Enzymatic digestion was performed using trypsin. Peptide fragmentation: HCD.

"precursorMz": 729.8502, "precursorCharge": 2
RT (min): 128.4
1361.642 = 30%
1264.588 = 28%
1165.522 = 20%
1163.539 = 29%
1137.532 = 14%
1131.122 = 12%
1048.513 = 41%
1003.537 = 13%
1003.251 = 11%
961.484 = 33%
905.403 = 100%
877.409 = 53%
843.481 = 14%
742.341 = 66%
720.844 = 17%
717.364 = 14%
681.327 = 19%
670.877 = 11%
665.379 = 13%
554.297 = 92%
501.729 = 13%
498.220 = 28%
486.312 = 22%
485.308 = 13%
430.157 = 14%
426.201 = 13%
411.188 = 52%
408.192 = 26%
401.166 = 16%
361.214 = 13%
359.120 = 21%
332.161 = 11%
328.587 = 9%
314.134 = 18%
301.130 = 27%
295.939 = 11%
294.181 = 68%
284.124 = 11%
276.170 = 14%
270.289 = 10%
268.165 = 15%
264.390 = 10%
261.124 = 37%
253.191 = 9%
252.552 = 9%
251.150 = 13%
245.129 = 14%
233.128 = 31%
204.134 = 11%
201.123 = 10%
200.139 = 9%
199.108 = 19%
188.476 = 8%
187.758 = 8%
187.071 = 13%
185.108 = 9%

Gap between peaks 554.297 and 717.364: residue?
It works out to 163.067, which fits tyrosine (Y) (residue mass 163.063).

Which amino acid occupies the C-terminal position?
K (lysine).

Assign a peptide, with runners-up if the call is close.
PPTDSPFYPYFK
P(correct): 0.99
Not ruled out: none found

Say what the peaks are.
199.108	int(PT)
233.128	int(YP-CO)
245.129	int(PF)
261.124	int(YP)
268.165	a3
276.170	y2-H2O
294.181	y2
314.134	int(PTD)
332.161	int(SPF)
401.166	int(PTDS)
408.192	int(PFY)
411.188	b4
498.220	b5
554.297	y4
681.327	y11++
717.364	y5
720.844	precursor-H2O++
742.341	b7
877.409	a8
905.403	b8
961.484	y7
1048.513	y8
1137.532	a10
1163.539	y9
1165.522	b10
1264.588	y10
1361.642	y11

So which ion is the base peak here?
The ion b8 accounts for m/z 905.403: the first 8 residues (PPTDSPFY), charge 1+.

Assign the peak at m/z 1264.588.
The m/z 1264.588 peak is y10, meaning the last 10 residues (TDSPFYPYFK), charge 1+.

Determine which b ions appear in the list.
b4, b5, b7, b8 and b10.

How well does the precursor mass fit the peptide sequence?
Theoretical m/z 729.8506; mass error -0.6 ppm.